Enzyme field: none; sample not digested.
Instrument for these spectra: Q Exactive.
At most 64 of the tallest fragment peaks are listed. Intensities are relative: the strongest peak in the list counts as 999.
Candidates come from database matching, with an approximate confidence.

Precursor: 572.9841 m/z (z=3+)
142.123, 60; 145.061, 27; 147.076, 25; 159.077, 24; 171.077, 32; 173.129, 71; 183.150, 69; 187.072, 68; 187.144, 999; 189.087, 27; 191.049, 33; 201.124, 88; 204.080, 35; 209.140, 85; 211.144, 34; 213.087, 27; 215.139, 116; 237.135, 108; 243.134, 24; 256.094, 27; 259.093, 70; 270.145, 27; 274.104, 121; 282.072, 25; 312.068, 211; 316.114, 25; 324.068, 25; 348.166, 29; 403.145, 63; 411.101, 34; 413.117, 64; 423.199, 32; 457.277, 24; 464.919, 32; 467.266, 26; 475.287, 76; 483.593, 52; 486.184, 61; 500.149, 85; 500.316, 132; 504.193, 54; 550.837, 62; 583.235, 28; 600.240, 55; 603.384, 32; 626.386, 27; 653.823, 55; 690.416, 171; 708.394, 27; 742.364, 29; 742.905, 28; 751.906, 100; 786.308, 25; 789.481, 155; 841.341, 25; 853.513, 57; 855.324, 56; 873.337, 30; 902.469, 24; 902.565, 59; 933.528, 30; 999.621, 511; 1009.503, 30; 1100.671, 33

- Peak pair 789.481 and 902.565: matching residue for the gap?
  Peak-to-peak difference 113.084; matches leucine or isoleucine (L/I), residue mass 113.084.

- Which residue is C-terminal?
  K (lysine).

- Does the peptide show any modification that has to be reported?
  Negative.

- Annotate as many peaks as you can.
  int SG: 145.06
int GE-CO: 159.08
int IS-CO: 173.13
int PI-CO: 183.15
int GE: 187.07
a2: 187.14
int IS: 201.12
int PI: 211.14
b2: 215.14
int SGE-H2O: 256.09
int EE: 259.09
int SGE: 274.10
int GEE: 316.11
int SGEE: 403.15
y4-H2O: 457.28
y4: 475.29
y9²⁺: 500.32
y10²⁺: 550.84
y5: 603.38
int PIVSKT: 626.39
y6: 690.42
y13²⁺: 708.39
y14-H2O²⁺: 742.91
y14²⁺: 751.91
y7: 789.48
y8: 902.57
y9: 999.62
y10: 1100.67

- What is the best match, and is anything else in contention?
  1. TISGEETPIVSKTNIK - 99%

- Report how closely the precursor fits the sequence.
  Theoretical m/z 572.9841; mass error 0.0 ppm.

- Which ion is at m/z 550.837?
  m/z 550.837 represents y10²⁺, namely the last 10 residues (TPIVSKTNIK), charge 2+.